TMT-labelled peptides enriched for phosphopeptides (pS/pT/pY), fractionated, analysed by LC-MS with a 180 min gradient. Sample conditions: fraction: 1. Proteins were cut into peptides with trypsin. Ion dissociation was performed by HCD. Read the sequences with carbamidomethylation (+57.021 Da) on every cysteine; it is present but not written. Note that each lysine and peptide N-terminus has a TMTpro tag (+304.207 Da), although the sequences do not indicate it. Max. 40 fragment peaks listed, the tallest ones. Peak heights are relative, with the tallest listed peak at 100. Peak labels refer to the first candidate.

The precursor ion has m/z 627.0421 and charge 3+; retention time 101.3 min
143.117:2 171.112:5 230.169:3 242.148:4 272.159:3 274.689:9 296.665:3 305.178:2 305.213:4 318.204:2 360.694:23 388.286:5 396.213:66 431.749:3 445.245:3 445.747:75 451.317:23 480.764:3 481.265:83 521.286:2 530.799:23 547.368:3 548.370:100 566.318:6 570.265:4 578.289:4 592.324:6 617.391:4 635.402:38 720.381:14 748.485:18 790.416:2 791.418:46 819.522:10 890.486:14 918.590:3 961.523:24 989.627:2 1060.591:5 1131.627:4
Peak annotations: y2 = 548.370, b5 = 791.418, y3 = 635.402, b7 = 961.523, y1 = 451.317, y4 = 748.485, b4 = 720.381, b6 = 890.486, y5 = 819.522, y2^2+ = 274.689, b3 = 592.324, b8 = 1060.591, internal-AV = 171.112, whole tag = 305.213, b9 = 1131.627, internal-AVA = 242.148, y3-H2O = 617.391, y6 = 918.590, internal-ALS = 272.159, y3^2+ = 318.204, internal-AV-CO = 143.117, y7 = 989.627, b2 = 521.286
Candidates, best first:
1. ESAQAVAVALSPK: 99%
Chemical formula: C71[13C]14H145N17[15N]4O25
Monoisotopic mass: 1878.1072 Da
Precursor mass error: -1.4 ppm
Cleavages seen: 11 of 12
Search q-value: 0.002
Order not shown by the fragments: E1-S2